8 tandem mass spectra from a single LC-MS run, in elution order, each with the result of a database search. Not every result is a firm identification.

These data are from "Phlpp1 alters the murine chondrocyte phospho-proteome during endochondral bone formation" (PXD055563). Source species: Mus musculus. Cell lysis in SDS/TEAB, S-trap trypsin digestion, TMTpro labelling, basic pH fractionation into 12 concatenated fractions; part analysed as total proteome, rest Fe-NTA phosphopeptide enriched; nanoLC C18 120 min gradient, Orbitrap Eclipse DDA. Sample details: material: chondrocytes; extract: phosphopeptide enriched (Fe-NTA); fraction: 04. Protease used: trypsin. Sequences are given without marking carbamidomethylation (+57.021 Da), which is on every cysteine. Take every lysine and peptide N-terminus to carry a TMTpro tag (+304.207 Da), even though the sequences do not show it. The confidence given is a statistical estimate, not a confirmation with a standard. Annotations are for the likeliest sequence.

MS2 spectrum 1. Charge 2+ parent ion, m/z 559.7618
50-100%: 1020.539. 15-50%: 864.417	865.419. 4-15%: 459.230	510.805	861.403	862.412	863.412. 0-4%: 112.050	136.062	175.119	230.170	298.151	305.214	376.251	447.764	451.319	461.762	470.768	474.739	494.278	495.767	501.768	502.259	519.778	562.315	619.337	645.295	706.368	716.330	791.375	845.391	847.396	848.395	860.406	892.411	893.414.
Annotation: y1 175.119 | b1 376.251 | b3 562.315 | b4 619.337 | b5 706.368 | y5-98 459.230 | y7-98 645.295 | intact tag 305.214
Candidate: AGEGSAS(+79.97)R
Estimated probability: 85%
Runners-up: AGEGS(+79.97)ASR (5%)
These differ only in where the modification sits.

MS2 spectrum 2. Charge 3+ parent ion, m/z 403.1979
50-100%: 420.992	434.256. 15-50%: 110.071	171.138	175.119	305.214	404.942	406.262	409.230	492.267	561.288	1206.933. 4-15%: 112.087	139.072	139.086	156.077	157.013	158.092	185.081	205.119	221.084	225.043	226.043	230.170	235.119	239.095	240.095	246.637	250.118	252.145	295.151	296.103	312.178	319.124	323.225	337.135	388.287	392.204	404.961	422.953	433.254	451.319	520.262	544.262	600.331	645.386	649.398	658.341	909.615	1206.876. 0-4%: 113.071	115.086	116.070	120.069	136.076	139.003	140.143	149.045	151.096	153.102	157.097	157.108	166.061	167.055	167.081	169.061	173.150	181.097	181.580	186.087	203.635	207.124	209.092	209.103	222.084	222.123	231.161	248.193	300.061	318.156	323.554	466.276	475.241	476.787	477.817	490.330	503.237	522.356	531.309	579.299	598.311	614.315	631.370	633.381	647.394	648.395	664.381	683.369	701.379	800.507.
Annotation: y1 175.119 | y2 312.178 | y3 409.230 | y3^2 205.119 | b1 434.256 | b2 531.309 | y1-18 157.108 | y1-17 158.092 | y2-17 295.151 | y3-17 392.204 | y4-98 492.267 | y4-98^2 246.637 | y5-98 579.299 | b3-18 600.331 | b4-98 701.379 | a1 406.262 | imm(H) 110.071 | imm(R-17) 112.087 | intact tag 305.214
Candidate: EPST(+79.97)PHR
Estimated probability: 98%

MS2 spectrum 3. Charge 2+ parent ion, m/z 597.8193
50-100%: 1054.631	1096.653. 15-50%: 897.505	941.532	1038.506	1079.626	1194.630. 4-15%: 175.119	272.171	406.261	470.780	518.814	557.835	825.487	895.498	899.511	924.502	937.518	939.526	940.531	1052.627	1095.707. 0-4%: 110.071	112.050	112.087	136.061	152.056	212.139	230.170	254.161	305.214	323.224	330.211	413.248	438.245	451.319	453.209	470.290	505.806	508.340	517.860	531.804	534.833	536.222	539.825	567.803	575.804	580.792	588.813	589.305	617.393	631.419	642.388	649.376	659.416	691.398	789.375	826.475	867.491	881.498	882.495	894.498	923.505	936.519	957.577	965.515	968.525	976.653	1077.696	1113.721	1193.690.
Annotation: y1 175.119 | y2 272.171 | y4 536.222 | y6 789.375 | b1 406.261 | b3 659.416 | y2-18 254.161 | y4-98 438.245 | y6-98 691.398 | b3-17 642.388 | b5-98 825.487 | b5-98^2 413.248 | a3 631.419 | prec-18^2 588.813 | prec-17^2 589.305 | prec 1194.630 | imm(R-17) 112.087 | intact tag 305.214
Candidate: TPRPS(+79.97)PR
Estimated probability: 90%

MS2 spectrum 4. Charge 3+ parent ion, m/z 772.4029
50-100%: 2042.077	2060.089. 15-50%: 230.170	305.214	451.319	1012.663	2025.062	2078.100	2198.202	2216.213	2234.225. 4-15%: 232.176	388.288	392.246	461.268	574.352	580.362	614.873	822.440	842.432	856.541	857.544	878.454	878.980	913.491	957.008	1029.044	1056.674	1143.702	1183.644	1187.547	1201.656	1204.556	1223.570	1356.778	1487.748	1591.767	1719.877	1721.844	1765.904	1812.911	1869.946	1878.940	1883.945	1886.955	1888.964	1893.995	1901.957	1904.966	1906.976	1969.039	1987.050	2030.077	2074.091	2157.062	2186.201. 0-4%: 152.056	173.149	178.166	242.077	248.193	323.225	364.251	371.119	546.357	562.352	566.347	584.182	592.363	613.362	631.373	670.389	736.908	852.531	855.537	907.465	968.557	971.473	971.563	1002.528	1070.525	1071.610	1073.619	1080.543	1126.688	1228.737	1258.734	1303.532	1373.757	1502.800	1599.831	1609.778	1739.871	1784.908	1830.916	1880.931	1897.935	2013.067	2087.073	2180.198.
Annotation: y1 451.319 | y2 580.362 | y3 1012.663 | y5 1228.737 | y5^2 614.873 | y7^2 736.908 | y9^2 822.440 | y10^2 878.980 | b1 392.246 | b9 1303.532 | y2-18 562.352 | y6-18^2 670.389 | y11-98^2 913.491 | b2-98 461.268 | b3-98 574.352 | b4-98 631.373 | a1 364.251 | intact tag 305.214
Candidate: SS(+79.97)LGNDETDKEK
Estimated probability: 90%

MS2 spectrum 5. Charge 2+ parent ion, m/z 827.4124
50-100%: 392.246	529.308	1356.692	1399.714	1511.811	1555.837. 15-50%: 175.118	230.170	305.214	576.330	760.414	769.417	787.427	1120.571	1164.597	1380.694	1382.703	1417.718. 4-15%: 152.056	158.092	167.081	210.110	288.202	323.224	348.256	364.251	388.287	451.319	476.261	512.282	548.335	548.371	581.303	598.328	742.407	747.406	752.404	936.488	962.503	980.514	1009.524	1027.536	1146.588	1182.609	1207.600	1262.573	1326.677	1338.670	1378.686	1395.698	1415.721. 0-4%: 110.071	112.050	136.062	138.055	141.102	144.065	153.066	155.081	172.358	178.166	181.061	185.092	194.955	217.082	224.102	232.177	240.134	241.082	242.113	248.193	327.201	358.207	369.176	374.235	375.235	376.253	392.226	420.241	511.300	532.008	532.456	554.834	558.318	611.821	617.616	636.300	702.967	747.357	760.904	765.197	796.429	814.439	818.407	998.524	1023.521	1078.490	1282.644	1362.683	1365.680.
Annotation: y1 175.118 | y2 288.202 | y3 375.235 | y5 529.308 | y10 1078.490 | y12 1262.573 | b1 392.246 | b3 576.330 | b5 760.414 | y1-17 158.092 | y3-17 358.207 | y5-18 511.300 | y5-17 512.282 | y6-98 598.328 | y8-98 796.429 | y10-98 980.514 | y12-98 1164.597 | b3-18 558.318 | b5-18 742.407 | b8-98 1027.536 | a1 364.251 | a3 548.335 | prec-18^2 818.407 | internal-PGS-18 224.102 | internal-PGS 242.113 | internal-PSPS 369.176 | intact tag 305.214
Candidate: SPSPSPTS(+79.97)PGSLR
Estimated probability: 95%

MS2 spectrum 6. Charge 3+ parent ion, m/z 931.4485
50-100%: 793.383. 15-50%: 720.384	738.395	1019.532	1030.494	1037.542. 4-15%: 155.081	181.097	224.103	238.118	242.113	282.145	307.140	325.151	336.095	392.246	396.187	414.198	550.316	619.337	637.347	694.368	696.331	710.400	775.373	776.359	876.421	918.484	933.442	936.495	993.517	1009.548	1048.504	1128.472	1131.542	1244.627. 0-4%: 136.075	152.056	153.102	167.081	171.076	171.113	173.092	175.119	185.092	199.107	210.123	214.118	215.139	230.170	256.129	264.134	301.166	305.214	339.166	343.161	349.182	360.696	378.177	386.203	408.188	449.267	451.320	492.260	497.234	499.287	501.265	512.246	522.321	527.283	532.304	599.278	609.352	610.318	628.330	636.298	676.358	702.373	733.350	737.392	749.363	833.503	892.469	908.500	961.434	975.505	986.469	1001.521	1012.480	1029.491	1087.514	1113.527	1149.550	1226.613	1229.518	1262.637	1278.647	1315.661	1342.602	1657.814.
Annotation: y1 175.119 | y3 349.182 | y4 512.246 | y5 599.278 | y6 696.331 | y7 793.383 | y10 1128.472 | y11 1229.518 | y12 1342.602 | b1 392.246 | b2 449.267 | b3 550.316 | b4 637.347 | b5 738.395 | b7 936.495 | b8 1037.542 | b11 1278.647 | y7-18 775.373 | y7-17 776.359 | y8-98 876.421 | y9-98 933.442 | y10-98 1030.494 | y11-98 1131.542 | y12-98 1244.627 | y13-98 1315.661 | y17-98 1657.814 | b3-18 532.304 | b4-18 619.337 | b5-18 720.384 | b7-18 918.484 | b8-18 1019.532 | a3 522.321 | a4 609.352 | a5 710.400 | a7 908.500 | a8 1009.548 | internal-PG 155.081 | internal-PS-18 167.081 | internal-TP-28 171.113 | internal-TA 173.092 | internal-TP-18 181.097 | internal-PS 185.092 | internal-TP 199.107 | internal-IT 215.139 | internal-PGS-18 224.103 | internal-TPG-18 238.118 | internal-PGS 242.113 | internal-TPG 256.129 | internal-PPS-18 264.134 | internal-PPS 282.145 | internal-PGT(+79.97) 336.095 | internal-TPGS 343.161 | internal-PGSTA 414.198 | internal-PGSTAI 527.283 | imm(Y) 136.075 | intact tag 305.214
Candidate: SGTSTPTTPGSTAITPGT(+79.97)PPSYSSR
Estimated probability: 99%

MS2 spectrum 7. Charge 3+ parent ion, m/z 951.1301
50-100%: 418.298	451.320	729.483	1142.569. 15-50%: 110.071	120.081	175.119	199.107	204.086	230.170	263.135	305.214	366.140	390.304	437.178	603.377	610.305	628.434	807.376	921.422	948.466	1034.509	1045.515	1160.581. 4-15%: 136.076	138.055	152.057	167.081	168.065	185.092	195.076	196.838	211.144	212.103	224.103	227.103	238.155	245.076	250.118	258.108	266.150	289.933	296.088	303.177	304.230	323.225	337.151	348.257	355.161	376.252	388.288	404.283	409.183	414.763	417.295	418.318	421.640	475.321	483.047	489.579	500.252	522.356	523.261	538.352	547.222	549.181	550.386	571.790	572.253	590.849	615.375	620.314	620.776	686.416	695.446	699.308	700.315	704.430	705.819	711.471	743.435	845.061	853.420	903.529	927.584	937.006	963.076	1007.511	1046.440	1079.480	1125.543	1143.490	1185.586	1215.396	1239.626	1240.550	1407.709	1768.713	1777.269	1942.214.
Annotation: y1 175.119 | y5 610.305 | y9 1046.440 | y10 1143.490 | y10^2 572.253 | y11 1240.550 | y11^2 620.776 | b1 418.298 | b3 628.434 | b4 729.483 | b6 927.584 | y9-98 948.466 | y10-98 1045.515 | y10-98^2 523.261 | y11-98 1142.569 | y11-98^2 571.790 | y12-98 1239.626 | y12-98^2 620.314 | b4-18 711.471 | a1 390.304 | imm(H) 110.071 | imm(F) 120.081 | intact tag 305.214
Candidate: IPITPTSSFVS(+79.97)PPPPTAS(+79.97)PHSNR
Estimated probability: 55%
Runners-up: IPITPTS(+79.97)SFVSPPPPTAS(+79.97)PHSNR (15%); IPITPTSS(+79.97)FVSPPPPTAS(+79.97)PHSNR (10%)
These differ only in where the modification sits.

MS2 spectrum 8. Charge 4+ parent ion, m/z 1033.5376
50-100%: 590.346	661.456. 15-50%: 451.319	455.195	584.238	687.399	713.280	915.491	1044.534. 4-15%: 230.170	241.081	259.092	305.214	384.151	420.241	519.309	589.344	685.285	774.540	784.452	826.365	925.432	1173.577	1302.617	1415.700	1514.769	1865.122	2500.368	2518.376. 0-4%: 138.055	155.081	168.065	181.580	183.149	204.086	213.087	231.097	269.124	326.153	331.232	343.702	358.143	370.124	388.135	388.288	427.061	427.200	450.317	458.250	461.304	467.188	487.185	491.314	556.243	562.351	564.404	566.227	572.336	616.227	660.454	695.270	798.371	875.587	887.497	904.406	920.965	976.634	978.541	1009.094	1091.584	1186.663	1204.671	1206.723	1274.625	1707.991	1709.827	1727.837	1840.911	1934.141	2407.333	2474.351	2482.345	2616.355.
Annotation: y1 451.319 | y2 564.404 | y3 661.456 | y3^2 331.232 | y4 774.540 | y5 875.587 | y6 976.634 | y8 1206.723 | y11 1865.122 | b1 420.241 | b2 519.309 | b3 590.346 | b4 687.399 | b5 784.452 | b6 915.491 | b7 1044.534 | b8 1173.577 | b9 1302.617 | b10 1415.700 | b11 1514.769 | b28^2 1840.911 | y12-98 1934.141 | b3-18 572.336 | a2 491.314 | a3 562.351 | a6 887.497 | a9 1274.625 | internal-PG 155.081 | internal-ET-18 213.087 | internal-ET 231.097 | internal-EE-18 241.081 | internal-EE 259.092 | internal-PGN 269.124 | internal-PPM 326.153 | internal-PME 358.143 | internal-EEE-18 370.124 | internal-PGND 384.151 | internal-EEE 388.135 | internal-PPME 455.195 | internal-PMEE 487.185 | internal-PPMEE 584.238 | internal-PMEEE 616.227 | internal-PPMEEE 713.280 | intact tag 305.214
Candidate: DVAPPMEEEIVPGNDTTS(+79.97)PKETETTLPIK
Estimated probability: 90%
Runners-up: DVAPPMEEEIVPGNDT(+79.97)TSPKETETTLPIK (5%)
These differ only in where the modification sits.